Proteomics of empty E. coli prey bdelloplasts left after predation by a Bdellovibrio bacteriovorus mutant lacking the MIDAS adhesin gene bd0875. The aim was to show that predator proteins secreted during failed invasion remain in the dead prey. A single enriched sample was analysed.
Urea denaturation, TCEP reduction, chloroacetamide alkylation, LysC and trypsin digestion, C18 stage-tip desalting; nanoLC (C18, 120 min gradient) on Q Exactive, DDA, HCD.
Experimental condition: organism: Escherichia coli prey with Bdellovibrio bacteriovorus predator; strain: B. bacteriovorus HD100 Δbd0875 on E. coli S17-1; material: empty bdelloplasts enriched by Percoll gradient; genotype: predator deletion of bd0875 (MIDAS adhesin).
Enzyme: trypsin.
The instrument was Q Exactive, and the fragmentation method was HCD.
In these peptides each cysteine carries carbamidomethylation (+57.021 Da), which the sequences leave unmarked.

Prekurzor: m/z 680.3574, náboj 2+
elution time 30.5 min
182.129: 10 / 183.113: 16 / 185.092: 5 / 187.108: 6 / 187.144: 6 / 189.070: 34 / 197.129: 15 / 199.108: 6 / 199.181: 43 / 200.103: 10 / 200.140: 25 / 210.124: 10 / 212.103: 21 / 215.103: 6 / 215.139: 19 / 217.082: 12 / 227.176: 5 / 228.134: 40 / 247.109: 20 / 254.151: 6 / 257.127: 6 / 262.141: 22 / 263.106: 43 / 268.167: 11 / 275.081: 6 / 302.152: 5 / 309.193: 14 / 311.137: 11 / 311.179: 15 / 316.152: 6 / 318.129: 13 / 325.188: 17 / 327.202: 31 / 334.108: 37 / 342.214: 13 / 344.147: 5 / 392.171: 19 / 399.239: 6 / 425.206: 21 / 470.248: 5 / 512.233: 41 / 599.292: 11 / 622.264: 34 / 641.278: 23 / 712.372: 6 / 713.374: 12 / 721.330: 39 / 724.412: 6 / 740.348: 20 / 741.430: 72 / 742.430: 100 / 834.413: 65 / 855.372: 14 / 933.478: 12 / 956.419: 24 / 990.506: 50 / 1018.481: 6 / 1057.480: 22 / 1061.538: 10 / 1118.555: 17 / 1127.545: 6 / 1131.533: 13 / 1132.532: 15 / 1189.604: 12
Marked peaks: 834.413 = y7+; 990.506 = y9+; 228.134 = internal AGV; 721.330 = y6+; 622.264 = y5+; 392.171 = y3+; 1118.555 = y11+; 318.129 = y2-NH3+; 1189.604 = y12+; 933.478 = y8+; 200.103 = internal AGA; 1061.538 = y10+; 257.127 = internal AGAG
Candidate: GIAGAGVLVTEGCR (prob. 99%)
PTMs: only the fixed ones
Bonds covered: 9 of 13
Observed mass: 1358.700 Da
Termini: one end was not made by the enzyme